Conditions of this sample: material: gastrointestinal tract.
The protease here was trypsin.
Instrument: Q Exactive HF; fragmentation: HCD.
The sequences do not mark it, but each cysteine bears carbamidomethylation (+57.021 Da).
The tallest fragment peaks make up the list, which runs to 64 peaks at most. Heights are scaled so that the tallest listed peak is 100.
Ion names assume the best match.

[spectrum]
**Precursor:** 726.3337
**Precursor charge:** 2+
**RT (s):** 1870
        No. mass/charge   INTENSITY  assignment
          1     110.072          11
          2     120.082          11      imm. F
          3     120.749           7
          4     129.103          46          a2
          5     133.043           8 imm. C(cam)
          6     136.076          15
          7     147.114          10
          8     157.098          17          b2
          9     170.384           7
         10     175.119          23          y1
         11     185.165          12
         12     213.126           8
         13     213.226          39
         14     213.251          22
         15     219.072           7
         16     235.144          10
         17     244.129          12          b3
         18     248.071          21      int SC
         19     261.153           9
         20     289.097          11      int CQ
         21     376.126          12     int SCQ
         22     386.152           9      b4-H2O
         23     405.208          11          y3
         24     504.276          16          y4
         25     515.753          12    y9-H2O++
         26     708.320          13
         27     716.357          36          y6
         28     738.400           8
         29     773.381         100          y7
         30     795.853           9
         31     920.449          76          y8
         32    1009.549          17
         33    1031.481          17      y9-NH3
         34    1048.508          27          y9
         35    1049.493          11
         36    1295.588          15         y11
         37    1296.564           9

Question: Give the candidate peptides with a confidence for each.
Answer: GVSCQFGPDVTER, 99%

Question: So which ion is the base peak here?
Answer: The signal at m/z 773.381 is annotated y7: the last 7 residues (GPDVTER), charge 1+.

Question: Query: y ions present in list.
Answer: y1, y3, y4, y6, y7, y8, y9 and y11.

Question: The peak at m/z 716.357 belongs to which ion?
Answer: What appears at m/z 716.357 is y6, namely the last 6 residues (PDVTER), charge 1+.